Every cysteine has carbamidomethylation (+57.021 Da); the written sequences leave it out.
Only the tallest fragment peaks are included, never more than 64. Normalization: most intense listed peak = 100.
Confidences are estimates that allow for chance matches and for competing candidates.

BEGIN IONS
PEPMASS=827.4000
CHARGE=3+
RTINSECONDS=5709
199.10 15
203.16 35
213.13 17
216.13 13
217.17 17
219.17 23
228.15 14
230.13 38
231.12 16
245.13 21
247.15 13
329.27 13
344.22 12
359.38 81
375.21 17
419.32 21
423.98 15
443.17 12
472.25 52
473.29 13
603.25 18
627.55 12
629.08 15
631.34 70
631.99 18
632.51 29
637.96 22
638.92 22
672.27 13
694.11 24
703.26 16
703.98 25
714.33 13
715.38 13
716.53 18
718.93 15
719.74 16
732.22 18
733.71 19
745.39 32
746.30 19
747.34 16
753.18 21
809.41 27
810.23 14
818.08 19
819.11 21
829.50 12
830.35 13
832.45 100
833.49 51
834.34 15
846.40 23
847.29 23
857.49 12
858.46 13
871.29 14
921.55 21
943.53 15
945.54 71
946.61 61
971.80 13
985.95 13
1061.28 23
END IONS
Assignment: MVQIMENPFVQSMLSNPDLMR
ID confidence: 0.99
Monoisotopic mass: 2479.1732 Da | Precursor mass error: +2.0 ppm | Share of listed intensity explained: 44% | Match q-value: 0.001 | From protein: Ubiquilin-1 (Ubqln1, Q8R317) | Protein's organism: Mus musculus | Termini: one end was not made by the enzyme
Marked peaks: y3+ (419.32), y5+ (631.34), y6+ (745.39), y7+ (832.45), y8+ (945.54), y14++ (818.08), b3+ (359.38), b4+ (472.25), b5+ (603.25), b7+ (846.40), b8+ (943.53), b2-H2O+ (213.13), b6-H2O+ (714.33), b6-NH3+ (715.38), a2+ (203.16), b4+ 13C (473.29), y6+ 13C (746.30), y7+ 13C (833.49)

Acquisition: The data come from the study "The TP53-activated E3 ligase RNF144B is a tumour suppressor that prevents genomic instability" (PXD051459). Sample from Mus musculus. The sample: material: oncogene-expressing (E1A, HRas G12V) mouse embryonic fibroblasts; genotype: control shRNA (Renilla); medium: DMEM with 10% FBS. The proteins underwent trypsin digestion. Which instrument and fragmentation? Orbitrap Eclipse and HCD. Fragment masses are of low resolution, good to about 0.5 m/z.